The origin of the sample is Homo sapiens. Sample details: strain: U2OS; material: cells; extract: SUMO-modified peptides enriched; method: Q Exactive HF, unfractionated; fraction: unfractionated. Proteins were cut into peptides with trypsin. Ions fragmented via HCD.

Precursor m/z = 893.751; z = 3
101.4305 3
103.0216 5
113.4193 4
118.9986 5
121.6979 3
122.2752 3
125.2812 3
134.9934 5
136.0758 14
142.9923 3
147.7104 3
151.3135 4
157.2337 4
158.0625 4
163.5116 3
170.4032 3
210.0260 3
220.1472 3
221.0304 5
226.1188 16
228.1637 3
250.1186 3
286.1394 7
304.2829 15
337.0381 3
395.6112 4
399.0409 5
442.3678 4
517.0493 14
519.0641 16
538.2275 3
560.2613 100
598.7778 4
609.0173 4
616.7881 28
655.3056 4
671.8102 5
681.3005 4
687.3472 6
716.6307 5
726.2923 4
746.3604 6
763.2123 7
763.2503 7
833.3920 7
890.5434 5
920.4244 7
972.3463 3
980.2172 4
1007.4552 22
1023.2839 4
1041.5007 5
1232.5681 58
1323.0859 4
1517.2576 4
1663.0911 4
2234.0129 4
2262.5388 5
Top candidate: TTTPNMNPAINYQPQSSSSVPC(+57.02)QR picked at isotope +1
ID confidence: strong, 85%
Chemical formula: C110H176N34O40S2
Calculated monoisotopic mass: 2677.2224 Da
Share of listed intensity explained: 57%
Backbone bonds with an ion: 7 of 23
Observed mass: 2678.231 Da (M+1 peak)
Peak identities:
imm. Y	136.08
internal QP	226.12
b3-H2O	286.14
y4	560.26
y11++	616.79
y12-H2O++	671.81
internal PAINYQ	687.35
y6	746.36
y7	833.39
y8	920.42
y9	1007.46
b10	1041.50
y11	1232.57